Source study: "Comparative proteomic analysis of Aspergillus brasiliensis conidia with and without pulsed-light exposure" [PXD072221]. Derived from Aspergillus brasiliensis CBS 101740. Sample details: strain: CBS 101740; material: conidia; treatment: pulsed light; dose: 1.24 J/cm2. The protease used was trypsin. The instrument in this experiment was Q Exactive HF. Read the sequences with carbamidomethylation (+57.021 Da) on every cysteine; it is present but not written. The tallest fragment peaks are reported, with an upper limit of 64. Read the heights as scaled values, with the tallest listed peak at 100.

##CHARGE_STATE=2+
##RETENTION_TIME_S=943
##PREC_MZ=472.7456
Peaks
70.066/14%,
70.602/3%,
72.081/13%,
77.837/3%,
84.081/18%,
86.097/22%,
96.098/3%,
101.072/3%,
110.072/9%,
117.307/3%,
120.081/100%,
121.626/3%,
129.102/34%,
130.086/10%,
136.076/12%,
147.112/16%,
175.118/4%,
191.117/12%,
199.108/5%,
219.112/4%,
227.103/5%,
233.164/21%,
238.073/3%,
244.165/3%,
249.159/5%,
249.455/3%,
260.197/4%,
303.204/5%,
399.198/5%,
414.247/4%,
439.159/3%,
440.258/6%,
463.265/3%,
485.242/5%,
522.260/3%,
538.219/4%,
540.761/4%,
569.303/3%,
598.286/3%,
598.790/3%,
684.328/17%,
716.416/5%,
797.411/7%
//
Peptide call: FLDEHGVK
Match confidence: 0.99
Modified residues: none
Formula: C43H65N11O13
Theoretical neutral mass: 943.4763 Da
Precursor error: +0.3 ppm
Matched intensity: 69%
Cleavages seen: 6 of 7
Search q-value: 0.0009
Protein: Stress response protein ish1 (ASPBRDRAFT_125142, A0A1L9UJN0)
Location: 225-232
Taxon: Aspergillus brasiliensis
Precursor neutral mass: 943.477 Da
Stretches of unproven order: G6-V7
Fragment matches: Imm-V = 72.08; Imm-K-NH3 = 84.08; Imm-L/I = 86.10; Imm-H = 110.07; Imm-F = 120.08; y(1)-H2O = 129.10; y(1)-NH3 = 130.09; y(1) = 147.11; a(2) = 233.16; y(3) = 303.20; internal DEHG = 439.16; y(4) = 440.26; y(5) = 569.30; y(6) = 684.33; y(7) = 797.41